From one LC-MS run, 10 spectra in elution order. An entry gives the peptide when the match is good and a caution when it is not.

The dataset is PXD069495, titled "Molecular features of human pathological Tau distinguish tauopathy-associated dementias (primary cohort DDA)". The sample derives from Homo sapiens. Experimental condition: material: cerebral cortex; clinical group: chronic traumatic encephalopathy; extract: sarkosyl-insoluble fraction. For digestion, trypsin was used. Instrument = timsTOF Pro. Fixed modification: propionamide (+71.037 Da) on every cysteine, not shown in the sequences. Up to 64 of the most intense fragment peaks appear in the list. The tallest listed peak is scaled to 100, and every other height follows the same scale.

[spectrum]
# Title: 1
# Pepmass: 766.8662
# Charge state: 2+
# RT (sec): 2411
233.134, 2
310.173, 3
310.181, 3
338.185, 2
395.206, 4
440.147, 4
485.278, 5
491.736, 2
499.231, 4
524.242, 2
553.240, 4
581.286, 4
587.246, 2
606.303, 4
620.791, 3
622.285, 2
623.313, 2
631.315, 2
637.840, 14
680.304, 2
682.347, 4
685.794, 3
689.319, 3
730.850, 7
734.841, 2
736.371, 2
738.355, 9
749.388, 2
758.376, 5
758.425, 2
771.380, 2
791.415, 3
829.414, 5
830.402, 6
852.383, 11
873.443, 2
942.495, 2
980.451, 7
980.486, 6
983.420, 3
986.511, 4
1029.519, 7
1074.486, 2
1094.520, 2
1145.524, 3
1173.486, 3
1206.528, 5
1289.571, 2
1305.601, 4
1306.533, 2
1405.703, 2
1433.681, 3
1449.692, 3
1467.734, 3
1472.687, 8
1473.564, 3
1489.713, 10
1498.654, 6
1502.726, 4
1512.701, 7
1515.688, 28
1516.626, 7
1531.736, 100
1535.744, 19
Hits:
1) NLM(ox)ESLAQGAEEPK (0.80)
2) something else (0.20)
Assigned peaks: 758.376: y7; 829.414: y8; 942.495: y9; 1029.519: y10; 1289.571: b12; 1305.601: y12

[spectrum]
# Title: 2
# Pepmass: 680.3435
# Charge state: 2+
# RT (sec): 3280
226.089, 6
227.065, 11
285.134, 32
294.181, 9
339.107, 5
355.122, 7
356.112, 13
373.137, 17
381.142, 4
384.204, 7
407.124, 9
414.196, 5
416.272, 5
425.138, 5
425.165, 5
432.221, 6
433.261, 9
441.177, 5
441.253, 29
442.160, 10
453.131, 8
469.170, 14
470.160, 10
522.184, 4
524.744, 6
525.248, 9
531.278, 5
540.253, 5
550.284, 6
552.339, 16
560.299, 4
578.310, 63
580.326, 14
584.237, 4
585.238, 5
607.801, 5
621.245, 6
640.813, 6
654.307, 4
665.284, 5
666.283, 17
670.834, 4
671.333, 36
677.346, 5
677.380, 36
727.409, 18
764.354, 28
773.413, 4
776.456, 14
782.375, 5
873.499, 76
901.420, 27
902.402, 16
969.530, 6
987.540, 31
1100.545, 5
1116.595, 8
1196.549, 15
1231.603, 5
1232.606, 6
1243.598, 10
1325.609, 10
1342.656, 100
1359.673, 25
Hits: not identified

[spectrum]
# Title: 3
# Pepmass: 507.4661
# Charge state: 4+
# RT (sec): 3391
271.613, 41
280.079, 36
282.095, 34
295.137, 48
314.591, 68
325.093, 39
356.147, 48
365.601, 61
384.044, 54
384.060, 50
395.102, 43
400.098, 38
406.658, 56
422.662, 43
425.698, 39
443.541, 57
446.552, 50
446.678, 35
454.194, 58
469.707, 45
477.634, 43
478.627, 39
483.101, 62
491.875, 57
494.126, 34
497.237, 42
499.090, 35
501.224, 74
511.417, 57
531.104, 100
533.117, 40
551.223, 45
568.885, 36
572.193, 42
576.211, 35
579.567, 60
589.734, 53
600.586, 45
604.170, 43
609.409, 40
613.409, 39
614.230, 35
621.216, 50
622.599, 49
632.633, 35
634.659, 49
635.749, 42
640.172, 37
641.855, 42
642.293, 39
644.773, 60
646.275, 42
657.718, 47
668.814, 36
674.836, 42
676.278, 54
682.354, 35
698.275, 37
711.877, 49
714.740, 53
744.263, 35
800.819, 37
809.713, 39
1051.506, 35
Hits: unidentified

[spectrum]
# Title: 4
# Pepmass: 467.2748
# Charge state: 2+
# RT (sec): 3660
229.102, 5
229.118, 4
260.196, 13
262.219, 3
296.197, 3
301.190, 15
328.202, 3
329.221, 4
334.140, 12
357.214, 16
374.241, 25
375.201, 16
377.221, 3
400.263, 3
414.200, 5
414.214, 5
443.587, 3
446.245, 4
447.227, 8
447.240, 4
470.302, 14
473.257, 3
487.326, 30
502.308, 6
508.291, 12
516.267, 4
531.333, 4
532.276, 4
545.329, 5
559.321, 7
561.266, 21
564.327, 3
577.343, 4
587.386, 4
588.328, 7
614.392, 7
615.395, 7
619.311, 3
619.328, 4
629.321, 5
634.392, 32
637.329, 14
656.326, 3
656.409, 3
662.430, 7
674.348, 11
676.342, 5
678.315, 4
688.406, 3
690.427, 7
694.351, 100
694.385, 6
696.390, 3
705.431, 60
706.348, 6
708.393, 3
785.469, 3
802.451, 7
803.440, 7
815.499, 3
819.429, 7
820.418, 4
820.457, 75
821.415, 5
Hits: no confident match

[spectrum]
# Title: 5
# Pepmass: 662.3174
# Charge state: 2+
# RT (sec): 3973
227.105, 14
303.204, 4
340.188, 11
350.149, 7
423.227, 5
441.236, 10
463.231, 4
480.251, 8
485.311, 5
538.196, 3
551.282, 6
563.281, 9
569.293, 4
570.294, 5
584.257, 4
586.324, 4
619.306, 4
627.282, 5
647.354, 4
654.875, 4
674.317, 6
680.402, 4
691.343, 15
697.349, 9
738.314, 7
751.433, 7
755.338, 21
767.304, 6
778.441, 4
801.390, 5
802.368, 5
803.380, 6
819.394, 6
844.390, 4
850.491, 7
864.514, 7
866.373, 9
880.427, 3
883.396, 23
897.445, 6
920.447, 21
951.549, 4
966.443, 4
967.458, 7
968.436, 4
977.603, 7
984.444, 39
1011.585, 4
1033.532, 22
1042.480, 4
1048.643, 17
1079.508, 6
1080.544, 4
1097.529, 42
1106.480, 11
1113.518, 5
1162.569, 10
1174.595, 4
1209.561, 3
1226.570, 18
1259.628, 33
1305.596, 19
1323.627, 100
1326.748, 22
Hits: not identified

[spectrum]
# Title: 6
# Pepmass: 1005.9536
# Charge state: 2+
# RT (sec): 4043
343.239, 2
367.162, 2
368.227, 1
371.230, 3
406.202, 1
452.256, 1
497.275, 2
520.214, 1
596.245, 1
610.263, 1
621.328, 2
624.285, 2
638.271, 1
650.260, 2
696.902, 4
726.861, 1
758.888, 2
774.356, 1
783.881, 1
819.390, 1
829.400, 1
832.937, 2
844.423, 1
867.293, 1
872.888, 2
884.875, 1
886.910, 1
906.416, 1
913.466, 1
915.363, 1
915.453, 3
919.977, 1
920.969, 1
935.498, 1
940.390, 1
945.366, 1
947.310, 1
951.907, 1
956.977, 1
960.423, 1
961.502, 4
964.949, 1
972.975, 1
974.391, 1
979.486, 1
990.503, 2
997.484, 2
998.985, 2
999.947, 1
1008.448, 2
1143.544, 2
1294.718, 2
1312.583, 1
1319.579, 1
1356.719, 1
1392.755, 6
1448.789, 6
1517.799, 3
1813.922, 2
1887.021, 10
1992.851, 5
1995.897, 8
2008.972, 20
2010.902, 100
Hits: none found

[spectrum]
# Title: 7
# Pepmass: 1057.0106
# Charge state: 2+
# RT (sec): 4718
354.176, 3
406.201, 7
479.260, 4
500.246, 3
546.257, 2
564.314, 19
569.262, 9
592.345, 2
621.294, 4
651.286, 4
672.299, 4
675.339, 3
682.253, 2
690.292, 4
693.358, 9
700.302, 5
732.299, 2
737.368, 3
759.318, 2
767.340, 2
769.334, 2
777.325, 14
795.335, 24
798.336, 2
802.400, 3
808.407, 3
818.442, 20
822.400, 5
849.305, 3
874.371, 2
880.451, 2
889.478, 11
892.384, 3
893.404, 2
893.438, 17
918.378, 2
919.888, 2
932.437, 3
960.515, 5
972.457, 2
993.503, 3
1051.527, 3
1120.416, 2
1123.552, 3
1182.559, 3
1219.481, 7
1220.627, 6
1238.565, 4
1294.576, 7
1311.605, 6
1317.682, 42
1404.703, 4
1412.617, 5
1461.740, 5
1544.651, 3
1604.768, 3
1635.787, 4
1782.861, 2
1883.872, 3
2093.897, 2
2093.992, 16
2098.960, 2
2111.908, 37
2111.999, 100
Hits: no confident match
Seems to contain ions of: LDTFCGSPPYAAPELFQGK (2+), giving 479.260: y4; 592.345: y5; 795.335: b7; 818.442: y7; 889.478: y8; 892.384: b8; 960.515: y9; 1220.627: y11; 1294.576: b12; 1317.682: y12; 1461.740: y14; 1635.787: y15; 1782.861: y16

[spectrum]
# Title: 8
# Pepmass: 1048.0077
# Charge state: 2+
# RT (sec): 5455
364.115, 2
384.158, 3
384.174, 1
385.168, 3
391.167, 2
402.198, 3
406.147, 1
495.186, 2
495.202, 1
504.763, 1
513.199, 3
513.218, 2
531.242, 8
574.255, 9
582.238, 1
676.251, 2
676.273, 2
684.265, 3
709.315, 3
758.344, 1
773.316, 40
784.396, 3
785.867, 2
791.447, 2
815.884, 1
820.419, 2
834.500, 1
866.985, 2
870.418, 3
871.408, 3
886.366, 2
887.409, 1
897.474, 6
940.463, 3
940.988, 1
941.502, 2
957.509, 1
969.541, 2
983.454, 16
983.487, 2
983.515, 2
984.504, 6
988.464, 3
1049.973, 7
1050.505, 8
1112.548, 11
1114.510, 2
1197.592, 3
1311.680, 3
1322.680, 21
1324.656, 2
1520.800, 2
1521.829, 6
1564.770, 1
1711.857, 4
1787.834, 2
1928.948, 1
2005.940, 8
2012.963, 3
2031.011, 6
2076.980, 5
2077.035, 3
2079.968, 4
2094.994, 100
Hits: not identified

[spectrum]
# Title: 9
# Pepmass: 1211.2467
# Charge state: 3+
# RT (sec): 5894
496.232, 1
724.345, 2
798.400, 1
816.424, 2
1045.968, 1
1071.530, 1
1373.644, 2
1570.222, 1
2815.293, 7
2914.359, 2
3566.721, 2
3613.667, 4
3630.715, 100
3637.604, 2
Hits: no confident match

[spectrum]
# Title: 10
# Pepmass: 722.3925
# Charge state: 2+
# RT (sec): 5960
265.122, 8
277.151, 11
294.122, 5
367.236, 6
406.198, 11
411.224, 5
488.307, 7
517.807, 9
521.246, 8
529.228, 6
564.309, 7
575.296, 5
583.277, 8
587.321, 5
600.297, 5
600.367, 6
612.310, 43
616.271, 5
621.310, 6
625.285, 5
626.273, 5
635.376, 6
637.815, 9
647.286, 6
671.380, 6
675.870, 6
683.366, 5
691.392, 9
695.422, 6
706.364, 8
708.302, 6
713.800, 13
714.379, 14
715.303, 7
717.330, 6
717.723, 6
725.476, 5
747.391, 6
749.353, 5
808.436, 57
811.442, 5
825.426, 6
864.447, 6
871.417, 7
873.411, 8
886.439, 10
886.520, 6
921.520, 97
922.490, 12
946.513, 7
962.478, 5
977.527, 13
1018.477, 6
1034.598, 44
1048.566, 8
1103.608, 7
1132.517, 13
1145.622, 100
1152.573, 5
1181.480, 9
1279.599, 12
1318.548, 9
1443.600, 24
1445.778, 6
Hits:
1) IHVDFPVILYEV (0.30)
2) something else (0.70)
Assigned peaks: 406.198: internal LYE; 517.807: b9^2+; 612.310: b5; 808.436: b7; 921.520: b8; 1034.598: b9